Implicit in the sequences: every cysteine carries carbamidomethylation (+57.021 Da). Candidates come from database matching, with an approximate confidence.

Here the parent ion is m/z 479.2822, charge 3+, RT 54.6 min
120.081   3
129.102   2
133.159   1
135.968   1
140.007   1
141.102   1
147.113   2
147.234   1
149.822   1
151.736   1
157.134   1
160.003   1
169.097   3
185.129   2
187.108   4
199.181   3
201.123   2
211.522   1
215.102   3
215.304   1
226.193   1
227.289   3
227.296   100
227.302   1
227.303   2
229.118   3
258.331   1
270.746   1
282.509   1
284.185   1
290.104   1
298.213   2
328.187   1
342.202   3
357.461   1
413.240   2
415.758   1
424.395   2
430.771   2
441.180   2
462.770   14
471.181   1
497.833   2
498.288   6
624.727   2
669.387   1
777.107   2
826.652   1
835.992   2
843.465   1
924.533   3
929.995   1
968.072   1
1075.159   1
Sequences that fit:
1) VDLLAPM(ox)IIHGIK (99%)
Mods: oxidation on M7
Chemical formula: C66H114N16O17S
Mass error: -1.5 ppm
Explained intensity: 18%
Protein match: Coagulation factor VIII (F8, P00451)
Species: Homo sapiens
Neutral mass: 1434.825 Da
Annotated peaks:
  147.113 y1
  284.185 y5^2
  924.533 y8
  462.770 y8^2
  498.288 y9^2
  215.102 b2
  328.187 b3
  129.102 y1-H2O
  430.771 y8-CH4SO^2
  187.108 a2

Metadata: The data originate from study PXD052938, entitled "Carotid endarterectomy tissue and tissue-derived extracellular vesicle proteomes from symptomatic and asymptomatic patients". Taxonomy: Homo sapiens. Digest: trypsin. Mass spectrometer Orbitrap Exploris 480, fragmentation HCD.